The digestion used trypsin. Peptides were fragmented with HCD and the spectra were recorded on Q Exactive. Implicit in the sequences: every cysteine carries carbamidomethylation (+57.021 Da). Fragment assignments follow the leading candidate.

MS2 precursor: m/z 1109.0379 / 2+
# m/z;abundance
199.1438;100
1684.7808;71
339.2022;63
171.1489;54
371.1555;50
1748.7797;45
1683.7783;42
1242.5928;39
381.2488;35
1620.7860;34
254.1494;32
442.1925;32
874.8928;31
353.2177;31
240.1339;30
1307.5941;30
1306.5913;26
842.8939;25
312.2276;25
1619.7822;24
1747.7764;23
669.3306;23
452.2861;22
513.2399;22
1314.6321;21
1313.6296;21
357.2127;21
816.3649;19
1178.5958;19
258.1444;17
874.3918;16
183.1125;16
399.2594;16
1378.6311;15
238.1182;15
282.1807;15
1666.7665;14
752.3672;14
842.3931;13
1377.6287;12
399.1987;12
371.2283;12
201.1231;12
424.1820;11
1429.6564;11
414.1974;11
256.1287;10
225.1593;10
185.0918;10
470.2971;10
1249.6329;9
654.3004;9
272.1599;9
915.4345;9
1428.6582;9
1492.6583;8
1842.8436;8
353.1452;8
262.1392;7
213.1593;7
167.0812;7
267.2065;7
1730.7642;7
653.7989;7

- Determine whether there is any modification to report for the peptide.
  Yes. To be listed: oxidation on M12 and oxidation on M15.

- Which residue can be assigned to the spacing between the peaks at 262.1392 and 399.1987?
  The spacing comes out at 137.0595. That corresponds to histidine (H), residue mass 137.0589.

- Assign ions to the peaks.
  * 262.1392 = y2+
* 399.1987 = y3+
* 513.2399 = y4+
* 669.3306 = y6+
* 816.3649 = y7+
* 915.4345 = y8+
* 1306.5913 = y11+
* 653.7989 = y11++
* 1377.6287 = y12+
* 1492.6583 = y13+
* 1747.7764 = y16+
* 874.3918 = y16++
* 199.1438 = b2+
* 312.2276 = b3+
* 399.2594 = b4+
* 470.2971 = b5+
* 752.3672 = y7-CH4SO+
* 1242.5928 = y11-CH4SO+
* 1313.6296 = y12-CH4SO+
* 1428.6582 = y13-CH4SO+
* 1683.7783 = y16-CH4SO+
* 1730.7642 = y16-NH3+
* 842.3931 = y16-CH4SO++
* 381.2488 = b4-H2O+
* 452.2861 = b5-H2O+
* 171.1489 = a2+
* 238.1182 = int. SAP-H2O
* 254.1494 = int. ISA-H2O
* 256.1287 = int. SAP
* 272.1599 = int. ISA
* 371.1555 = int. PSAD
* 371.2283 = int. VISA
* 442.1925 = int. PSADA
* 654.3004 = y11++ iso1
* 842.8939 = y16-CH4SO++ iso1
* 874.8928 = y16++ iso1
* 1307.5941 = y11+ iso1
* 1314.6321 = y12-CH4SO+ iso1
* 1378.6311 = y12+ iso1
* 1429.6564 = y13-CH4SO+ iso1
* 1684.7808 = y16-CH4SO+ iso1
* 1748.7797 = y16+ iso1

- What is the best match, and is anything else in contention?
  VVISAPSADAPM[Oxidation]FVM[Oxidation]GVNHDK
Certainty: high

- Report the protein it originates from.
  Glyceraldehyde-3-phosphate dehydrogenase (Cthe_0137, A3DBP9, Acetivibrio thermocellus), residues 118 to 138.

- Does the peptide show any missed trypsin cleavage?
  None present.

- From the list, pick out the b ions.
  b2, b3, b4 and b5.

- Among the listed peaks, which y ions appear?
  y2, y3, y4, y6, y7, y8, y11, y12, y13 and y16.